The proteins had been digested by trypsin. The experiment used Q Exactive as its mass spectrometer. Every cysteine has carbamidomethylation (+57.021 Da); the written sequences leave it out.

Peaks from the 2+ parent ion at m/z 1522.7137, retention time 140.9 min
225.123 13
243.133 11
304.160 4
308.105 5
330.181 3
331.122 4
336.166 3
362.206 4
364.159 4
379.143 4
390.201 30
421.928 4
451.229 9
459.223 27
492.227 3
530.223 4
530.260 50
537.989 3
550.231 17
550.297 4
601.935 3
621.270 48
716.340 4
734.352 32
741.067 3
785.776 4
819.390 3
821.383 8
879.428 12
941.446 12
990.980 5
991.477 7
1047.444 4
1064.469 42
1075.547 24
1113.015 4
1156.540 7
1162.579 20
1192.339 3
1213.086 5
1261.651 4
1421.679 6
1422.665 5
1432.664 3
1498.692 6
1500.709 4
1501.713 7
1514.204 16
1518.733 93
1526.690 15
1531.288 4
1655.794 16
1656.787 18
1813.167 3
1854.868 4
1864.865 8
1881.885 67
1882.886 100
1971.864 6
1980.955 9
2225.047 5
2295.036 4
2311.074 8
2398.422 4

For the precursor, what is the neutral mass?
It comes to 3043.413 Da, via (m/z − 1.00728) × 2.

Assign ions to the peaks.
ion	m/z
b2-H2O	225.123
b2	243.133
y2	304.160
internal FC	308.105
internal SNE	331.122
a3	362.206
internal PEH	364.159
internal FCA	379.143
b3	390.201
y3	451.229
internal LFCA	492.227
b4	550.231
y4	550.297
b5	621.270
b6-H2O	716.340
b6	734.352
y14-H2O++	819.390
b7	821.383
y7	879.428
y16++	941.446
y17++	990.980
y17++ isotope	991.477
b9-NH3	1047.444
b9	1064.469
y9	1075.547
y10	1162.579
y11	1261.651
y12	1421.679
a13	1498.692
y13-H2O	1500.709
y13-NH3	1501.713
prec-NH3++	1514.204
y13	1518.733
b13	1526.690
y14	1655.794
y14 isotope	1656.787
y16	1881.885
y16 isotope	1882.886
y17	1980.955
y20	2311.074

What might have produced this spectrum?
#1 [Acetyl]-SLFCAISNEVPEHPCVSPVSNQVFER: near certain